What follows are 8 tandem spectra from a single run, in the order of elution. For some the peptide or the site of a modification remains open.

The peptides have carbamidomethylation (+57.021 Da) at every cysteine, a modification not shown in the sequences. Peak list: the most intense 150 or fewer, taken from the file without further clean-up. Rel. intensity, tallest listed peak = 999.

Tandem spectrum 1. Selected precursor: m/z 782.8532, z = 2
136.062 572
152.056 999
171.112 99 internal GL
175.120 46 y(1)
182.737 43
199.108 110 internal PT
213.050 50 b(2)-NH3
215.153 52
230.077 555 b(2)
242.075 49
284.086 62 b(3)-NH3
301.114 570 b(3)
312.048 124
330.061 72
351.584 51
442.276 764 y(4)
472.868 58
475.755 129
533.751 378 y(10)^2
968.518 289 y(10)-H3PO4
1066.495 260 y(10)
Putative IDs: {"NDAPTPGTSTT(ph)PGLR": "45%", "NDAPTPGTS(ph)TTPGLR": "20%", "NDAPTPGT(ph)STTPGLR": "10%", "NDAPTPGTST(ph)TPGLR": "10%"}
Taxon: Homo sapiens

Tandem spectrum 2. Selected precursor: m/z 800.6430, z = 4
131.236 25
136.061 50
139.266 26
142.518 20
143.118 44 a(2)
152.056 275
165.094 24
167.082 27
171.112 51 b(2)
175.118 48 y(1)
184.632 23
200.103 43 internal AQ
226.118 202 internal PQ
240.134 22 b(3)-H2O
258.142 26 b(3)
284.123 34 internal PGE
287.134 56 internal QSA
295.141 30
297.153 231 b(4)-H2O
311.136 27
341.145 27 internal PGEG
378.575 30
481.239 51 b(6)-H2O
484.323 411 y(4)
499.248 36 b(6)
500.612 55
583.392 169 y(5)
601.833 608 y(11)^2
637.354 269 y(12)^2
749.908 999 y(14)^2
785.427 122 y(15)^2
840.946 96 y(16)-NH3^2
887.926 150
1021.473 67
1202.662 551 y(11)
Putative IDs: {"VASGPSPGEGIS(ph)PQSAQAPQAPGDNHVVPVLR": "65%", "VASGPSPGEGISPQS(ph)AQAPQAPGDNHVVPVLR": "15%", "VASGPS(ph)PGEGISPQSAQAPQAPGDNHVVPVLR": "5%"}
Taxon: Homo sapiens

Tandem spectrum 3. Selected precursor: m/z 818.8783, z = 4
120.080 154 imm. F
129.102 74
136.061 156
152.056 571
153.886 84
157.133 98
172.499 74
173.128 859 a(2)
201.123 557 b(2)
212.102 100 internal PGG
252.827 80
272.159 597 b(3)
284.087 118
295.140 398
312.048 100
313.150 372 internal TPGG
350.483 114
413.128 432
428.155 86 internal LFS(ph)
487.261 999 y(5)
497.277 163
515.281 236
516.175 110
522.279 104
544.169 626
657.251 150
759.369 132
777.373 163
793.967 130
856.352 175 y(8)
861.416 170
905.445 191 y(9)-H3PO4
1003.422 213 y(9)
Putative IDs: {"TVAISDAAQLPHDYCTTPGGTLFS(ph)TTPGGTR": "30%", "TVAISDAAQLPHDYCTTPGGTLFSTT(ph)PGGTR": "20%", "TVAISDAAQLPHDYCTTPGGTLFST(ph)TPGGTR": "10%"}

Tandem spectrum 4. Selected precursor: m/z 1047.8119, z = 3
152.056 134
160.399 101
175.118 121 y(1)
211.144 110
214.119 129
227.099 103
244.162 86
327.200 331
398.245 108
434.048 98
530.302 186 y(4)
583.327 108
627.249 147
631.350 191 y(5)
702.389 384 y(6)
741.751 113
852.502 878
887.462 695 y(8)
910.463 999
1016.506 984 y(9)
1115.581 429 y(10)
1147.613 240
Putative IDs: {"EAMCPGVS(ph)GEDSSLLLATQVEGQATNLQR": "25%", "EAMCPGVSGEDSSLLLAT(ph)QVEGQATNLQR": "20%", "EAMCPGVSGEDSS(ph)LLLATQVEGQATNLQR": "20%", "EAMCPGVSGEDS(ph)SLLLATQVEGQATNLQR": "20%"}
Taxon: Homo sapiens

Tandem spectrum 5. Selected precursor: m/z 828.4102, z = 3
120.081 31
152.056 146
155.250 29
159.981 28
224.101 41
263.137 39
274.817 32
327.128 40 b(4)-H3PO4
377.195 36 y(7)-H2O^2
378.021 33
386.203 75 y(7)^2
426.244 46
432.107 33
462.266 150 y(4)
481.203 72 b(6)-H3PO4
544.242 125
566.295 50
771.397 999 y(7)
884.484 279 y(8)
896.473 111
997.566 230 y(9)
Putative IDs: {"(ac)-GSAS(ph)PGLSSVSPSHLLLPPDTVSR": "80%", "(ac)-GS(ph)ASPGLSSVSPSHLLLPPDTVSR": "5%"}
Taxon: Homo sapiens

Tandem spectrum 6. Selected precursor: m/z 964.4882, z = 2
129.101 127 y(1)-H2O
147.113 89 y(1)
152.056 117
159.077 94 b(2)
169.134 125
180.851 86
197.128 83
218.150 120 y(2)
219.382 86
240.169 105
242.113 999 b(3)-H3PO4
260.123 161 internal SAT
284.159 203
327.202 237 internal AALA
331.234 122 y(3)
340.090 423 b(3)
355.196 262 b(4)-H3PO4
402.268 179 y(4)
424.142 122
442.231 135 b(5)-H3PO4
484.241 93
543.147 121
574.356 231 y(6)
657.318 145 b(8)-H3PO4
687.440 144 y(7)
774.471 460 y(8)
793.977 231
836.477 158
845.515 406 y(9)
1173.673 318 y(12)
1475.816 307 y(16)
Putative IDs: {"SAT(ph)LSGSATNLASLTAALAK": "45%", "SATLSGS(ph)ATNLASLTAALAK": "30%", "SATLS(ph)GSATNLASLTAALAK": "15%"}
Taxon: Homo sapiens

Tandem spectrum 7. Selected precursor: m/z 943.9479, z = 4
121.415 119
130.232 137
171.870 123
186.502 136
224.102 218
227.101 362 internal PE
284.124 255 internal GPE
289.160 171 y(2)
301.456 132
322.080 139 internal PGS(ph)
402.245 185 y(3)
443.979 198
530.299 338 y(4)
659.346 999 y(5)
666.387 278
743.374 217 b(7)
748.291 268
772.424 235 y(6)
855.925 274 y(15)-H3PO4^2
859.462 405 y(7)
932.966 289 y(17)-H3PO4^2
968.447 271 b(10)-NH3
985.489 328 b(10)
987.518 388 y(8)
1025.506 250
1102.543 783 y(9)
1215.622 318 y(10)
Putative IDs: {"FPGDQVVNGAGPELSTGPSPGS(ph)PTLDIDQSIEQLNR": "60%", "FPGDQVVNGAGPELSTGPSPGSPT(ph)LDIDQSIEQLNR": "15%", "FPGDQVVNGAGPELS(ph)TGPSPGSPTLDIDQSIEQLNR": "5%", "FPGDQVVNGAGPELSTGPS(ph)PGSPTLDIDQSIEQLNR": "5%"}
Taxon: Homo sapiens

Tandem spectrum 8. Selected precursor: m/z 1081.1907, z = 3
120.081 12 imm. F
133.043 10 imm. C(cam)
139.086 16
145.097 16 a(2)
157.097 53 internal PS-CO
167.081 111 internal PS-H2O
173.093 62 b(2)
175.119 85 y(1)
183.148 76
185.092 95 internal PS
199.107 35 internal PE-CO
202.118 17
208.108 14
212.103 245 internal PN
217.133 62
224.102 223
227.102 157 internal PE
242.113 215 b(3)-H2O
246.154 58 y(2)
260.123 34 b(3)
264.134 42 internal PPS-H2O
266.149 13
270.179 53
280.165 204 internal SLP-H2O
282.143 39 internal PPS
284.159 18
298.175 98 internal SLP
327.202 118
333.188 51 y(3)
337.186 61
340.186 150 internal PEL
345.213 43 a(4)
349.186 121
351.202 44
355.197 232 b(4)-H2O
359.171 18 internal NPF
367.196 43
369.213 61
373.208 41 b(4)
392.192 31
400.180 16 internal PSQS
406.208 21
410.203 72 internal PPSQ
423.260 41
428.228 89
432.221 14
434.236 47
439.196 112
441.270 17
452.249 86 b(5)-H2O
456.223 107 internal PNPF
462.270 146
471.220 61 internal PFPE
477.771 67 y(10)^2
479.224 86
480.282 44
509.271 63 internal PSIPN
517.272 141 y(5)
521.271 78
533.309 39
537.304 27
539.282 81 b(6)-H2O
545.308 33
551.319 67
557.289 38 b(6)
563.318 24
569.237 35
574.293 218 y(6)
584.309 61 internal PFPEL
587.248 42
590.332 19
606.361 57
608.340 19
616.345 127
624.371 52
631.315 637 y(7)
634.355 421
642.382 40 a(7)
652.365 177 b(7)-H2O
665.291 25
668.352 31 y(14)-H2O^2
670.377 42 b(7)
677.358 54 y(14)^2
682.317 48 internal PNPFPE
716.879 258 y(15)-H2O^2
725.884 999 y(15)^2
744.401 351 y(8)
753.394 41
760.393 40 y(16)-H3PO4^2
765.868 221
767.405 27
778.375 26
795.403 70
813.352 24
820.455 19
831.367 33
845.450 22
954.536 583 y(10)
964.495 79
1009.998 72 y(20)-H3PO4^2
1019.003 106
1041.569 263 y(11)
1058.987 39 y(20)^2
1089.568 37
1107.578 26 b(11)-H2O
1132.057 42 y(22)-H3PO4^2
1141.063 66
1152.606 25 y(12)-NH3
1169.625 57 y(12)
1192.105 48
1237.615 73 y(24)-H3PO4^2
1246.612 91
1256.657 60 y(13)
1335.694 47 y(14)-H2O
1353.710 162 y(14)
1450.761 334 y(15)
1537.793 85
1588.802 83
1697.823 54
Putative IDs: {"ATSLPSIPNPFPELCS(ph)PPSQSPILGGPSSAR": "80%", "ATSLPS(ph)IPNPFPELCSPPSQSPILGGPSSAR": "15%"}
Taxon: Homo sapiens

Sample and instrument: The sample was taken from Homo sapiens. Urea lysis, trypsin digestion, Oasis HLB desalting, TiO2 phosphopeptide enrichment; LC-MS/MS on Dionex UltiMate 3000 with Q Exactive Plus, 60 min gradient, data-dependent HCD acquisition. Experimental condition: material: cancer cell line. The protein sample was treated with trypsin for digestion. The mass spectrometer used for acquisition was Q Exactive Plus.